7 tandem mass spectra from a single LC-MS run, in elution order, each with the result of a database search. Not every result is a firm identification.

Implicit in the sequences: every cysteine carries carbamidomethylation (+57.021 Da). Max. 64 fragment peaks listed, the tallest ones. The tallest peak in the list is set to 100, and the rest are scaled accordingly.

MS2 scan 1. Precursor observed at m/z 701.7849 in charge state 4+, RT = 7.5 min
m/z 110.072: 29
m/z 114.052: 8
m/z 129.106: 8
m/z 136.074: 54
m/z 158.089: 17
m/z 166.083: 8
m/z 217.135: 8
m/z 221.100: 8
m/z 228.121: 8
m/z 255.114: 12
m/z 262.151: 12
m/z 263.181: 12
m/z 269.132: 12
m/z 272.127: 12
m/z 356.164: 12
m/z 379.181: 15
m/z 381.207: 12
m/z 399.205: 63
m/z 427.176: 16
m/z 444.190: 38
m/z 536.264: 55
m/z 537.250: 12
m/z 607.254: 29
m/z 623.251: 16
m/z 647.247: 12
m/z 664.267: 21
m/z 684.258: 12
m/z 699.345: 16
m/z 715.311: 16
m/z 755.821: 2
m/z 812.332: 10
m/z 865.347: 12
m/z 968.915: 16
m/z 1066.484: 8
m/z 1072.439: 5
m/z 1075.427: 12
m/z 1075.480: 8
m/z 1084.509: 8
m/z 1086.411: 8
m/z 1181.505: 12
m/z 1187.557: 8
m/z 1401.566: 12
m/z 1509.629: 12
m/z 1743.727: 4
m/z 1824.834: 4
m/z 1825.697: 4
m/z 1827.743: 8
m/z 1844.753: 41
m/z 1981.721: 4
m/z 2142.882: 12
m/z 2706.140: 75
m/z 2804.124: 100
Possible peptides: {"DRGDYYGGS(+79.97)LDRGDYGDYYHHSR": "90%"}
Elemental formula: C117H159N36O44P; Explained intensity: 56%
Fragment annotation:
m/z 110.072: 29 <imm H>
m/z 114.052: 8 <none>
m/z 129.106: 8 <none>
m/z 136.074: 54 <imm Y>
m/z 158.089: 17 <none>
m/z 166.083: 8 <none>
m/z 217.135: 8 <none>
m/z 221.100: 8 <none>
m/z 228.121: 8 <none>
m/z 255.114: 12 <b2-NH3>
m/z 262.151: 12 <y2>
m/z 263.181: 12 <none>
m/z 269.132: 12 <none>
m/z 272.127: 12 <none>
m/z 356.164: 12 <none>
m/z 379.181: 15 <none>
m/z 381.207: 12 <y3-H2O>
m/z 399.205: 63 <y3>
m/z 427.176: 16 <none>
m/z 444.190: 38 <b4>
m/z 536.264: 55 <y4>
m/z 537.250: 12 <none>
m/z 607.254: 29 <b5>
m/z 623.251: 16 <none>
m/z 647.247: 12 <none>
m/z 664.267: 21 <none>
m/z 684.258: 12 <none>
m/z 699.345: 16 <y5>
m/z 715.311: 16 <none>
m/z 755.821: 2 <none>
m/z 812.332: 10 <y13-NH3²⁺>
m/z 865.347: 12 <b16-H3PO4²⁺>
m/z 968.915: 16 <y17-H3PO4²⁺>
m/z 1066.484: 8 <b10-H3PO4>
m/z 1072.439: 5 <none>
m/z 1075.427: 12 <none>
m/z 1075.480: 8 <none>
m/z 1084.509: 8 <none>
m/z 1086.411: 8 <none>
m/z 1181.505: 12 <b11-H3PO4>
m/z 1187.557: 8 <none>
m/z 1401.566: 12 <none>
m/z 1509.629: 12 <b14-H3PO4>
m/z 1743.727: 4 <none>
m/z 1824.834: 4 <none>
m/z 1825.697: 4 <none>
m/z 1827.743: 8 <none>
m/z 1844.753: 41 <b17-H3PO4>
m/z 1981.721: 4 <none>
m/z 2142.882: 12 <none>
m/z 2706.140: 75 <none>
m/z 2804.124: 100 <precursor>

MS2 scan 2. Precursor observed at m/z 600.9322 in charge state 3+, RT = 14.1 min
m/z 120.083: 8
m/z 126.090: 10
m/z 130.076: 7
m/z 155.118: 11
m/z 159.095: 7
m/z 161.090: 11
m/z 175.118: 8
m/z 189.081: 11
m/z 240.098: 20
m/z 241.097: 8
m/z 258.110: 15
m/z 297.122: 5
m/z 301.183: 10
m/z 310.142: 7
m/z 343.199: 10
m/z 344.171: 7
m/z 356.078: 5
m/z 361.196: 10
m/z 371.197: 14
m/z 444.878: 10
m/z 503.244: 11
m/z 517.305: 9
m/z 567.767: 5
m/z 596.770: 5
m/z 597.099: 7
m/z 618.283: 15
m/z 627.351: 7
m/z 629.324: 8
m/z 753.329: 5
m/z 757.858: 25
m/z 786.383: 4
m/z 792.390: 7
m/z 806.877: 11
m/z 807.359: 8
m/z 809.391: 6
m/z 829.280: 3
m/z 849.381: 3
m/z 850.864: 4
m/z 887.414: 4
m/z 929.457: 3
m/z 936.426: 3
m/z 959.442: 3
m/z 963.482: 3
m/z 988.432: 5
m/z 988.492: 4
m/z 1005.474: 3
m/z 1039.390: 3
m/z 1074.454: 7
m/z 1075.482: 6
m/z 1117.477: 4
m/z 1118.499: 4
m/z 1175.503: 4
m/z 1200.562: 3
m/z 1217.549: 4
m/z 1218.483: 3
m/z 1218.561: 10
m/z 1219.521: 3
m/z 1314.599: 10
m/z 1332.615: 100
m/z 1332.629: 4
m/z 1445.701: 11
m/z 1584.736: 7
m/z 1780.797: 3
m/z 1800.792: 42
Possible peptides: {"TSS(+79.97)LPTETEEERWR": "80%", "TS(+79.97)SLPTETEEERWR": "10%", "T(+79.97)SSLPTETEEERWR": "5%"}
Fragment annotation, taking the likeliest candidate:
m/z 120.083: 8 <none>
m/z 126.090: 10 <none>
m/z 130.076: 7 <none>
m/z 155.118: 11 <none>
m/z 159.095: 7 <none>
m/z 161.090: 11 <a2>
m/z 175.118: 8 <y1>
m/z 189.081: 11 <none>
m/z 240.098: 20 <none>
m/z 241.097: 8 <none>
m/z 258.110: 15 <b3-H3PO4>
m/z 297.122: 5 <none>
m/z 301.183: 10 <none>
m/z 310.142: 7 <none>
m/z 343.199: 10 <none>
m/z 344.171: 7 <y2-NH3>
m/z 356.078: 5 <none>
m/z 361.196: 10 <y2>
m/z 371.197: 14 <b4-H3PO4>
m/z 444.878: 10 <none>
m/z 503.244: 11 <y7²⁺>
m/z 517.305: 9 <y3>
m/z 567.767: 5 <y8²⁺>
m/z 596.770: 5 <none>
m/z 597.099: 7 <none>
m/z 618.283: 15 <y9²⁺>
m/z 627.351: 7 <none>
m/z 629.324: 8 <y4-NH3>
m/z 753.329: 5 <none>
m/z 757.858: 25 <y12-H3PO4²⁺>
m/z 786.383: 4 <none>
m/z 792.390: 7 <none>
m/z 806.877: 11 <none>
m/z 807.359: 8 <none>
m/z 809.391: 6 <none>
m/z 829.280: 3 <none>
m/z 849.381: 3 <none>
m/z 850.864: 4 <none>
m/z 887.414: 4 <y6-NH3>
m/z 929.457: 3 <none>
m/z 936.426: 3 <none>
m/z 959.442: 3 <none>
m/z 963.482: 3 <none>
m/z 988.432: 5 <y7-NH3>
m/z 988.492: 4 <none>
m/z 1005.474: 3 <y7>
m/z 1039.390: 3 <none>
m/z 1074.454: 7 <none>
m/z 1075.482: 6 <none>
m/z 1117.477: 4 <y8-NH3>
m/z 1118.499: 4 <none>
m/z 1175.503: 4 <none>
m/z 1200.562: 3 <none>
m/z 1217.549: 4 <y9-H2O>
m/z 1218.483: 3 <none>
m/z 1218.561: 10 <y9-NH3>
m/z 1219.521: 3 <none>
m/z 1314.599: 10 <y10-H2O>
m/z 1332.615: 100 <y10>
m/z 1332.629: 4 <none>
m/z 1445.701: 11 <y11>
m/z 1584.736: 7 <none>
m/z 1780.797: 3 <none>
m/z 1800.792: 42 <none>

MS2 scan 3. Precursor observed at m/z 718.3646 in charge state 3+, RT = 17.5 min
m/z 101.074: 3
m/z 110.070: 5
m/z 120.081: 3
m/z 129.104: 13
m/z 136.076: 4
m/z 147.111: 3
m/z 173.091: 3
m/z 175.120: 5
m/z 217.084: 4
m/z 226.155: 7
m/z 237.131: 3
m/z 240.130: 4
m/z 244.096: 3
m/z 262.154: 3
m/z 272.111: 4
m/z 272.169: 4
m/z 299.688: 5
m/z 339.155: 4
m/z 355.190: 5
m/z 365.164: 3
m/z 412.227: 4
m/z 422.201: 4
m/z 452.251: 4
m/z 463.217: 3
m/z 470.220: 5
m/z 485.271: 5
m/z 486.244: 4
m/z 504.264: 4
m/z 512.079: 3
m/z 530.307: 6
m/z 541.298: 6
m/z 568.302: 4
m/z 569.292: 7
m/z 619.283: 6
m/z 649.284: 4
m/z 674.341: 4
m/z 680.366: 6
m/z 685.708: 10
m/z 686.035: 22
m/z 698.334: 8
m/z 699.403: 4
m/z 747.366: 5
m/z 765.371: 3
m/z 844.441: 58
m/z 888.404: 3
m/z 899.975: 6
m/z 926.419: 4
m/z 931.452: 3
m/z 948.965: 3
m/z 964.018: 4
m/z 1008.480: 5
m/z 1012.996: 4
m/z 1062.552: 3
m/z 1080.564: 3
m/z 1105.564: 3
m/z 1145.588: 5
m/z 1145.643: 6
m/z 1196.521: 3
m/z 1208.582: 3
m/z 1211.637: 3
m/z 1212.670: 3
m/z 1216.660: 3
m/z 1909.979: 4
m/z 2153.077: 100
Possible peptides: {"KQDITIT(+79.97)GASTLPKDEVEK": "90%"}
Elemental formula: C89H154N23O36P; Explained intensity: 54%; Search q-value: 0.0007
Fragment annotation:
m/z 101.074: 3 <none>
m/z 110.070: 5 <none>
m/z 120.081: 3 <none>
m/z 129.104: 13 <none>
m/z 136.076: 4 <none>
m/z 147.111: 3 <y1>
m/z 173.091: 3 <none>
m/z 175.120: 5 <none>
m/z 217.084: 4 <none>
m/z 226.155: 7 <none>
m/z 237.131: 3 <none>
m/z 240.130: 4 <b2-NH3>
m/z 244.096: 3 <none>
m/z 262.154: 3 <none>
m/z 272.111: 4 <none>
m/z 272.169: 4 <none>
m/z 299.688: 5 <none>
m/z 339.155: 4 <none>
m/z 355.190: 5 <none>
m/z 365.164: 3 <none>
m/z 412.227: 4 <none>
m/z 422.201: 4 <none>
m/z 452.251: 4 <none>
m/z 463.217: 3 <none>
m/z 470.220: 5 <none>
m/z 485.271: 5 <b4>
m/z 486.244: 4 <none>
m/z 504.264: 4 <y4>
m/z 512.079: 3 <none>
m/z 530.307: 6 <none>
m/z 541.298: 6 <none>
m/z 568.302: 4 <b5-H2O>
m/z 569.292: 7 <b5-NH3>
m/z 619.283: 6 <y5>
m/z 649.284: 4 <none>
m/z 674.341: 4 <none>
m/z 680.366: 6 <none>
m/z 685.708: 10 <precursor-H3PO4³⁺>
m/z 686.035: 22 <none>
m/z 698.334: 8 <int PKDEVE>
m/z 699.403: 4 <b6>
m/z 747.366: 5 <none>
m/z 765.371: 3 <none>
m/z 844.441: 58 <y7>
m/z 888.404: 3 <none>
m/z 899.975: 6 <y17-H3PO4²⁺>
m/z 926.419: 4 <none>
m/z 931.452: 3 <none>
m/z 948.965: 3 <y17²⁺>
m/z 964.018: 4 <y18-H3PO4²⁺>
m/z 1008.480: 5 <b9>
m/z 1012.996: 4 <y18²⁺>
m/z 1062.552: 3 <none>
m/z 1080.564: 3 <none>
m/z 1105.564: 3 <none>
m/z 1145.588: 5 <y10>
m/z 1145.643: 6 <none>
m/z 1196.521: 3 <none>
m/z 1208.582: 3 <none>
m/z 1211.637: 3 <none>
m/z 1212.670: 3 <none>
m/z 1216.660: 3 <y11>
m/z 1909.979: 4 <none>
m/z 2153.077: 100 <precursor>

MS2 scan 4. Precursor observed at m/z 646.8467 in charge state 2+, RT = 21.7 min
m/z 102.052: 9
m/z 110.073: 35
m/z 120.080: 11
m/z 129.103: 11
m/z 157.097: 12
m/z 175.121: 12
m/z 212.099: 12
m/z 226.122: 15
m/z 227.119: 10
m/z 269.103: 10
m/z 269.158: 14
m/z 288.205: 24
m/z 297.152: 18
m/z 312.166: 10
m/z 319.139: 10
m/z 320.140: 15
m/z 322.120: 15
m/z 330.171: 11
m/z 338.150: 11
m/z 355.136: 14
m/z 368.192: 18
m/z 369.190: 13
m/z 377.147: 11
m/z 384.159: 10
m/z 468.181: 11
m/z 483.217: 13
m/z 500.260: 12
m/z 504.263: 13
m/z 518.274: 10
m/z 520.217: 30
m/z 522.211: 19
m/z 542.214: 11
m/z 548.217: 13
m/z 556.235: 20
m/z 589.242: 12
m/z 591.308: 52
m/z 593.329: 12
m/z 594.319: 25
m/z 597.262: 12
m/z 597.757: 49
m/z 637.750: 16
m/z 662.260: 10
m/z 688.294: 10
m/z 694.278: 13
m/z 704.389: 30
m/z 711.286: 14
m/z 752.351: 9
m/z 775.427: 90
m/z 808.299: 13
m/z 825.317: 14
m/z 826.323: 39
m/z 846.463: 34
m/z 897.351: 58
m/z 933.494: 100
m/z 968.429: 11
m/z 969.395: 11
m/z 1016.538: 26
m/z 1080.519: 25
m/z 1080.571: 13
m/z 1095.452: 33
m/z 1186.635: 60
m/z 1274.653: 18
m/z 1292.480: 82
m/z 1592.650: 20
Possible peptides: {"VLM(+15.99)SAALSSELR": "99%"}
Elemental formula: C54H97N15O19S; Explained intensity: 30%; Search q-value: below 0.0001
Fragment annotation:
m/z 102.052: 9 <none>
m/z 110.073: 35 <none>
m/z 120.080: 11 <none>
m/z 129.103: 11 <none>
m/z 157.097: 12 <none>
m/z 175.121: 12 <y1>
m/z 212.099: 12 <none>
m/z 226.122: 15 <none>
m/z 227.119: 10 <none>
m/z 269.103: 10 <none>
m/z 269.158: 14 <none>
m/z 288.205: 24 <y2>
m/z 297.152: 18 <none>
m/z 312.166: 10 <none>
m/z 319.139: 10 <none>
m/z 320.140: 15 <none>
m/z 322.120: 15 <none>
m/z 330.171: 11 <none>
m/z 338.150: 11 <none>
m/z 355.136: 14 <none>
m/z 368.192: 18 <none>
m/z 369.190: 13 <none>
m/z 377.147: 11 <int M(+15.99)SAA>
m/z 384.159: 10 <none>
m/z 468.181: 11 <none>
m/z 483.217: 13 <none>
m/z 500.260: 12 <b5-H2O>
m/z 504.263: 13 <none>
m/z 518.274: 10 <none>
m/z 520.217: 30 <none>
m/z 522.211: 19 <none>
m/z 542.214: 11 <none>
m/z 548.217: 13 <none>
m/z 556.235: 20 <none>
m/z 589.242: 12 <none>
m/z 591.308: 52 <y5>
m/z 593.329: 12 <none>
m/z 594.319: 25 <none>
m/z 597.262: 12 <none>
m/z 597.757: 49 <none>
m/z 637.750: 16 <none>
m/z 662.260: 10 <none>
m/z 688.294: 10 <none>
m/z 694.278: 13 <none>
m/z 704.389: 30 <y6>
m/z 711.286: 14 <none>
m/z 752.351: 9 <none>
m/z 775.427: 90 <y7>
m/z 808.299: 13 <none>
m/z 825.317: 14 <none>
m/z 826.323: 39 <none>
m/z 846.463: 34 <y8>
m/z 897.351: 58 <none>
m/z 933.494: 100 <y9>
m/z 968.429: 11 <none>
m/z 969.395: 11 <none>
m/z 1016.538: 26 <y10-CH4SO>
m/z 1080.519: 25 <y10>
m/z 1080.571: 13 <none>
m/z 1095.452: 33 <none>
m/z 1186.635: 60 <none>
m/z 1274.653: 18 <none>
m/z 1292.480: 82 <none>
m/z 1592.650: 20 <none>

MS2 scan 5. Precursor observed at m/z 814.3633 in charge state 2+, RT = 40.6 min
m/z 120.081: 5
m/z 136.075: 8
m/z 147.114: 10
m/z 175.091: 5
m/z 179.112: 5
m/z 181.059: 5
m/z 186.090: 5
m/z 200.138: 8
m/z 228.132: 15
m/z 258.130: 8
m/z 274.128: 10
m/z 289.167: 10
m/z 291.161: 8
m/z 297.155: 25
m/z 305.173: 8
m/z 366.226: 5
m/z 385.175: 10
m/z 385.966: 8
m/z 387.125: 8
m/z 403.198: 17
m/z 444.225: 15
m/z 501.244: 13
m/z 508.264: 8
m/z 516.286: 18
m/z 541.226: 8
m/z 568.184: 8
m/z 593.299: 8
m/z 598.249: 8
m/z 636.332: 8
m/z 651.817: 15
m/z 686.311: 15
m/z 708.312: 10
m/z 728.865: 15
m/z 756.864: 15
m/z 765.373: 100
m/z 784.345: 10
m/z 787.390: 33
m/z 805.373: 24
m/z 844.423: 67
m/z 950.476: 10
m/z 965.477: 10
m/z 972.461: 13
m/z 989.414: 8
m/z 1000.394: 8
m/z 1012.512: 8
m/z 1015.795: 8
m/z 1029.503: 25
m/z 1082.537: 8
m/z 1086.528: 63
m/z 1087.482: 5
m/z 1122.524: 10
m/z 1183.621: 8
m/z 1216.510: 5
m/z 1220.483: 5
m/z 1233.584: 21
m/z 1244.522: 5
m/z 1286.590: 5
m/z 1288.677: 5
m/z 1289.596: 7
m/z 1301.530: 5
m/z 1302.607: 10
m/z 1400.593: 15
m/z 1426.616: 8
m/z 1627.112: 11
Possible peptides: {"NLS(+79.97)FGGQGPSSLGGNR": "99%"}
Elemental formula: C64H103N22O26P; Explained intensity: 61%; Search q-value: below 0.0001
Fragment annotation:
m/z 120.081: 5 <imm F>
m/z 136.075: 8 <none>
m/z 147.114: 10 <none>
m/z 175.091: 5 <none>
m/z 179.112: 5 <none>
m/z 181.059: 5 <none>
m/z 186.090: 5 <none>
m/z 200.138: 8 <a2>
m/z 228.132: 15 <b2>
m/z 258.130: 8 <none>
m/z 274.128: 10 <none>
m/z 289.167: 10 <y2>
m/z 291.161: 8 <none>
m/z 297.155: 25 <b3-H3PO4>
m/z 305.173: 8 <none>
m/z 366.226: 5 <none>
m/z 385.175: 10 <none>
m/z 385.966: 8 <none>
m/z 387.125: 8 <none>
m/z 403.198: 17 <y4>
m/z 444.225: 15 <b4-H3PO4>
m/z 501.244: 13 <b5-H3PO4>
m/z 508.264: 8 <none>
m/z 516.286: 18 <y5>
m/z 541.226: 8 <none>
m/z 568.184: 8 <none>
m/z 593.299: 8 <none>
m/z 598.249: 8 <none>
m/z 636.332: 8 <none>
m/z 651.817: 15 <y14-H3PO4²⁺>
m/z 686.311: 15 <b7-H3PO4>
m/z 708.312: 10 <none>
m/z 728.865: 15 <none>
m/z 756.864: 15 <none>
m/z 765.373: 100 <precursor-H3PO4²⁺>
m/z 784.345: 10 <none>
m/z 787.390: 33 <y8>
m/z 805.373: 24 <precursor-H2O²⁺>
m/z 844.423: 67 <y9>
m/z 950.476: 10 <none>
m/z 965.477: 10 <none>
m/z 972.461: 13 <y10>
m/z 989.414: 8 <none>
m/z 1000.394: 8 <none>
m/z 1012.512: 8 <none>
m/z 1015.795: 8 <none>
m/z 1029.503: 25 <y11>
m/z 1082.537: 8 <none>
m/z 1086.528: 63 <y12>
m/z 1087.482: 5 <none>
m/z 1122.524: 10 <none>
m/z 1183.621: 8 <none>
m/z 1216.510: 5 <none>
m/z 1220.483: 5 <none>
m/z 1233.584: 21 <y13>
m/z 1244.522: 5 <none>
m/z 1286.590: 5 <none>
m/z 1288.677: 5 <none>
m/z 1289.596: 7 <none>
m/z 1301.530: 5 <none>
m/z 1302.607: 10 <y14-H3PO4>
m/z 1400.593: 15 <y14>
m/z 1426.616: 8 <none>
m/z 1627.112: 11 <none>

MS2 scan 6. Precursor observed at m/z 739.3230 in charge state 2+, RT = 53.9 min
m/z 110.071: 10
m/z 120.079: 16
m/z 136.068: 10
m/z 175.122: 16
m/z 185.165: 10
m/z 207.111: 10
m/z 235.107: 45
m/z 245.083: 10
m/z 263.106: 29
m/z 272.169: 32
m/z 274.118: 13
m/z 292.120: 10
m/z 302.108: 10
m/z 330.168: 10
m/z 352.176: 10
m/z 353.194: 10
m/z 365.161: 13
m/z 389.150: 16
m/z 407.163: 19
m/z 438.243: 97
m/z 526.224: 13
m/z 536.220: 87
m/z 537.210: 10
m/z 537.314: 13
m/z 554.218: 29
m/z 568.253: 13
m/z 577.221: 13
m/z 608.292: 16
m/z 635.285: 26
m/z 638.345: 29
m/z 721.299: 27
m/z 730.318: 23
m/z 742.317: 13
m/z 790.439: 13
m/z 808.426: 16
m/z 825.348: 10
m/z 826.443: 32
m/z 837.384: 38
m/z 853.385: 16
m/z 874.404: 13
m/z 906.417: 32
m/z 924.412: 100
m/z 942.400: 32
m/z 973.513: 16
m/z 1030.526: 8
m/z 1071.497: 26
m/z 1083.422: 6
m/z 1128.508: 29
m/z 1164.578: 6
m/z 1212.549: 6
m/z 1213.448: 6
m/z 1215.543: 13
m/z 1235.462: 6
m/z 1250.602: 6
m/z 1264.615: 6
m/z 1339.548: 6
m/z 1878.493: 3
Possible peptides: {"DFSGFSTTVPS(+79.97)PR": "99%"}
Elemental formula: C62H93N16O24P; Explained intensity: 67%; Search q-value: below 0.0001
Fragment annotation:
m/z 110.071: 10 <none>
m/z 120.079: 16 <imm F>
m/z 136.068: 10 <none>
m/z 175.122: 16 <y1>
m/z 185.165: 10 <none>
m/z 207.111: 10 <none>
m/z 235.107: 45 <a2>
m/z 245.083: 10 <none>
m/z 263.106: 29 <b2>
m/z 272.169: 32 <y2>
m/z 274.118: 13 <none>
m/z 292.120: 10 <none>
m/z 302.108: 10 <none>
m/z 330.168: 10 <none>
m/z 352.176: 10 <none>
m/z 353.194: 10 <none>
m/z 365.161: 13 <none>
m/z 389.150: 16 <b4-H2O>
m/z 407.163: 19 <b4>
m/z 438.243: 97 <y4-H3PO4>
m/z 526.224: 13 <none>
m/z 536.220: 87 <y4>
m/z 537.210: 10 <none>
m/z 537.314: 13 <y5-H3PO4>
m/z 554.218: 29 <b5>
m/z 568.253: 13 <none>
m/z 577.221: 13 <none>
m/z 608.292: 16 <none>
m/z 635.285: 26 <y5>
m/z 638.345: 29 <none>
m/z 721.299: 27 <none>
m/z 730.318: 23 <precursor-H2O²⁺>
m/z 742.317: 13 <b7>
m/z 790.439: 13 <none>
m/z 808.426: 16 <none>
m/z 825.348: 10 <b8-H2O>
m/z 826.443: 32 <y8-H3PO4>
m/z 837.384: 38 <y7>
m/z 853.385: 16 <none>
m/z 874.404: 13 <none>
m/z 906.417: 32 <y8-H2O>
m/z 924.412: 100 <y8>
m/z 942.400: 32 <none>
m/z 973.513: 16 <y9-H3PO4>
m/z 1030.526: 8 <y10-H3PO4>
m/z 1071.497: 26 <y9>
m/z 1083.422: 6 <none>
m/z 1128.508: 29 <y10>
m/z 1164.578: 6 <none>
m/z 1212.549: 6 <none>
m/z 1213.448: 6 <none>
m/z 1215.543: 13 <y11>
m/z 1235.462: 6 <none>
m/z 1250.602: 6 <none>
m/z 1264.615: 6 <y12-H3PO4>
m/z 1339.548: 6 <none>
m/z 1878.493: 3 <none>

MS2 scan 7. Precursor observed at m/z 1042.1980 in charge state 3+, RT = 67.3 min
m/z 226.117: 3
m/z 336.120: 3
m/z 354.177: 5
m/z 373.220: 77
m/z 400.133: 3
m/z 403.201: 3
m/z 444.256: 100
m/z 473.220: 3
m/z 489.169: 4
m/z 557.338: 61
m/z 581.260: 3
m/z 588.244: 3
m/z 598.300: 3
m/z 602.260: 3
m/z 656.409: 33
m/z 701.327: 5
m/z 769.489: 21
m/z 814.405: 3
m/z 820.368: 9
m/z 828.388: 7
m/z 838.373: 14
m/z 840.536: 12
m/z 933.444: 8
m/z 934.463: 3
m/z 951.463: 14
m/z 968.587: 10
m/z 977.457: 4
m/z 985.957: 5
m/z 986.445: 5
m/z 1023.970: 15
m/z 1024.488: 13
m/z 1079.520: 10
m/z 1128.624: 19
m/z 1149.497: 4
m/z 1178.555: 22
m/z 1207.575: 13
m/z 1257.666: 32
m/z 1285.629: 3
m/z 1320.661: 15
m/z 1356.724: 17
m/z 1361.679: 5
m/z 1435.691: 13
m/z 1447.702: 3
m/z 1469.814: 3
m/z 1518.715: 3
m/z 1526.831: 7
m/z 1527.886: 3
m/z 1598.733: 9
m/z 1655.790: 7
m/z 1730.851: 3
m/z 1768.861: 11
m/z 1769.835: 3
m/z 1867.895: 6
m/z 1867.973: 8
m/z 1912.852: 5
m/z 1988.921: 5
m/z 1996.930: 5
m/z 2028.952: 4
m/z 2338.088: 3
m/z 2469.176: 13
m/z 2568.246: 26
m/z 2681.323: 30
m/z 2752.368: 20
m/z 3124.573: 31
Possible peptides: {"TATFCSGILQQLDYGLVECQALVLAPTR": "98%"}
Elemental formula: C137H222N36O43S2; Explained intensity: 80%; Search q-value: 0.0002
Fragment annotation:
m/z 226.117: 3 <none>
m/z 336.120: 3 <int DYG>
m/z 354.177: 5 <none>
m/z 373.220: 77 <y3>
m/z 400.133: 3 <none>
m/z 403.201: 3 <b4-H2O>
m/z 444.256: 100 <y4>
m/z 473.220: 3 <int CQAL>
m/z 489.169: 4 <none>
m/z 557.338: 61 <y5>
m/z 581.260: 3 <none>
m/z 588.244: 3 <none>
m/z 598.300: 3 <none>
m/z 602.260: 3 <none>
m/z 656.409: 33 <y6>
m/z 701.327: 5 <none>
m/z 769.489: 21 <y7>
m/z 814.405: 3 <none>
m/z 820.368: 9 <b8-H2O>
m/z 828.388: 7 <none>
m/z 838.373: 14 <b8>
m/z 840.536: 12 <y8>
m/z 933.444: 8 <b9-H2O>
m/z 934.463: 3 <none>
m/z 951.463: 14 <b9>
m/z 968.587: 10 <y9>
m/z 977.457: 4 <none>
m/z 985.957: 5 <none>
m/z 986.445: 5 <none>
m/z 1023.970: 15 <none>
m/z 1024.488: 13 <none>
m/z 1079.520: 10 <b10>
m/z 1128.624: 19 <y10>
m/z 1149.497: 4 <none>
m/z 1178.555: 22 <none>
m/z 1207.575: 13 <b11>
m/z 1257.666: 32 <y11>
m/z 1285.629: 3 <none>
m/z 1320.661: 15 <b12>
m/z 1356.724: 17 <y12>
m/z 1361.679: 5 <none>
m/z 1435.691: 13 <b13>
m/z 1447.702: 3 <none>
m/z 1469.814: 3 <y13>
m/z 1518.715: 3 <none>
m/z 1526.831: 7 <y14>
m/z 1527.886: 3 <none>
m/z 1598.733: 9 <b14>
m/z 1655.790: 7 <b15>
m/z 1730.851: 3 <none>
m/z 1768.861: 11 <b16>
m/z 1769.835: 3 <none>
m/z 1867.895: 6 <b17>
m/z 1867.973: 8 <none>
m/z 1912.852: 5 <none>
m/z 1988.921: 5 <none>
m/z 1996.930: 5 <none>
m/z 2028.952: 4 <none>
m/z 2338.088: 3 <b21-H2O>
m/z 2469.176: 13 <b22>
m/z 2568.246: 26 <b23>
m/z 2681.323: 30 <b24>
m/z 2752.368: 20 <b25>
m/z 3124.573: 31 <precursor>

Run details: Embryos from imbibed half-grains were extracted in 8 M urea, digested with Lys-C and trypsin, and SDB-XC desalted. Phosphopeptides were enriched by HAMMOC titania tips and analysed by LC-MS/MS on a TripleTOF 5600. Sample conditions: organism: Hordeum vulgare; strain: Golden Promise; material: embryo; extract: phosphopeptide enrichment (HAMMOC, titania). Protease: trypsin. The instrument used was TripleTOF 5600.